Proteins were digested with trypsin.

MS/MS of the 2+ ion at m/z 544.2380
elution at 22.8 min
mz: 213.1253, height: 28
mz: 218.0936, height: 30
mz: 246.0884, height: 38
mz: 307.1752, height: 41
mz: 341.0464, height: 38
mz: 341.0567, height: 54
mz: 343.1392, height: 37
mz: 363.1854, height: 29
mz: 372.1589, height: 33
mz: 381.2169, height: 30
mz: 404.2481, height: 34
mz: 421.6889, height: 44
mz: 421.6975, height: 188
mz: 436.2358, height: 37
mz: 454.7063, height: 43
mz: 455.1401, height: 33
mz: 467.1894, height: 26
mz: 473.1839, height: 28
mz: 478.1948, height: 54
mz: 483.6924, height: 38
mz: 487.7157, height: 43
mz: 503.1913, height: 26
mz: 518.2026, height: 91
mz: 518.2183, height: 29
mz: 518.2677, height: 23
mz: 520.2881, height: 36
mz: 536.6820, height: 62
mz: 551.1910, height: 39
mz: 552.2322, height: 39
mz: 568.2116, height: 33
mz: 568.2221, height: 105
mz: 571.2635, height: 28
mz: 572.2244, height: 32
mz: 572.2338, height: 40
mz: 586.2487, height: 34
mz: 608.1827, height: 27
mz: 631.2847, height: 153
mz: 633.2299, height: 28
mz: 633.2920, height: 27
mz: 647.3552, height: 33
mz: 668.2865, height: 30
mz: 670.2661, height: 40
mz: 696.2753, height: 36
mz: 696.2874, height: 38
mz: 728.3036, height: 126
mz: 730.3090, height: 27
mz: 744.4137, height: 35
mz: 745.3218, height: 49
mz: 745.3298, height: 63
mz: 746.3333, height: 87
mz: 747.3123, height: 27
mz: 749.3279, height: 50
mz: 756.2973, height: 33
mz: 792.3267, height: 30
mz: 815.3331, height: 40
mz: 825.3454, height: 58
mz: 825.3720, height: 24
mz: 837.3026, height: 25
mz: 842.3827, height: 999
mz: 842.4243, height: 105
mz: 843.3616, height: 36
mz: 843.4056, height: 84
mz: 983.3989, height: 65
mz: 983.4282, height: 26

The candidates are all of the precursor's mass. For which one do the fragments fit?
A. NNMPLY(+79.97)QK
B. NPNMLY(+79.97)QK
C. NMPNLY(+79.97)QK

Best fit: C
Matched b and y ion counts: 2 for A, 2 for B and 7 for C.

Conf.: highly likely
Peak identities:
518.20: y3
631.28: y4
745.33: y5
842.38: y6
421.70: y6(2+)
246.09: b2
343.14: b3
728.30: y5-NH3
825.35: y6-NH3
218.09: a2
568.22: int PNLY(+79.97)
696.28: int PNLY(+79.97)Q